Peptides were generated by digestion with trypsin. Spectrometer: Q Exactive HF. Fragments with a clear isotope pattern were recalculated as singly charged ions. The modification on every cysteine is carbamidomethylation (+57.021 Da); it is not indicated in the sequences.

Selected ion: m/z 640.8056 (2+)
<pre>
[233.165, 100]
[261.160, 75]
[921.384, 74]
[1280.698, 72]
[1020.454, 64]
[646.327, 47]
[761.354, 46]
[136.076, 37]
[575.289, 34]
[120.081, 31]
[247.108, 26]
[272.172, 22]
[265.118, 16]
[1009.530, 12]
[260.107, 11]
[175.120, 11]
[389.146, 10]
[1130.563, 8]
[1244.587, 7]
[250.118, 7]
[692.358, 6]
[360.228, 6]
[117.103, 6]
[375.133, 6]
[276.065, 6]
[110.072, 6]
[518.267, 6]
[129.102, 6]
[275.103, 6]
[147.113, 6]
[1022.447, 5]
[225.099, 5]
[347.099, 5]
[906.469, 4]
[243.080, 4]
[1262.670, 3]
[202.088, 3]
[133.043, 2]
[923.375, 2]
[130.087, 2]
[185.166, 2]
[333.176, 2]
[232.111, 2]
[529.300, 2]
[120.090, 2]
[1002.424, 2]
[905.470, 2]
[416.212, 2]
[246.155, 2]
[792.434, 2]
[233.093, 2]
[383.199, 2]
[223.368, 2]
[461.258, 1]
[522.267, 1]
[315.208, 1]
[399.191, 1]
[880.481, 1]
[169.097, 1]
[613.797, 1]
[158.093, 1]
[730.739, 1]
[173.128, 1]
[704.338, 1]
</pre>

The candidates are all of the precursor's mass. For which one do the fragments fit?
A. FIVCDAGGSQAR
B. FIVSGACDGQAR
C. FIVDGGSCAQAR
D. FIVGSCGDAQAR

FIVCDAGGSQAR, listed as A. Matched b and y ion counts: 10 for A, 6 for B, 6 for C and 6 for D.

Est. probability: 99%
Peak assignments: 175.120: y1, 246.155: y2, 518.267: y5, 575.289: y6, 646.327: y7, 761.354: y8, 921.384: y9, 1020.454: y10, 261.160: b2, 360.228: b3, 158.093: y1-17, 233.165: a2, 232.111: int VC-28, 260.107: int VC, 276.065: int CD, 347.099: int CDA, 375.133: int VCD, 120.081: imm. F, 133.043: imm. C(cam)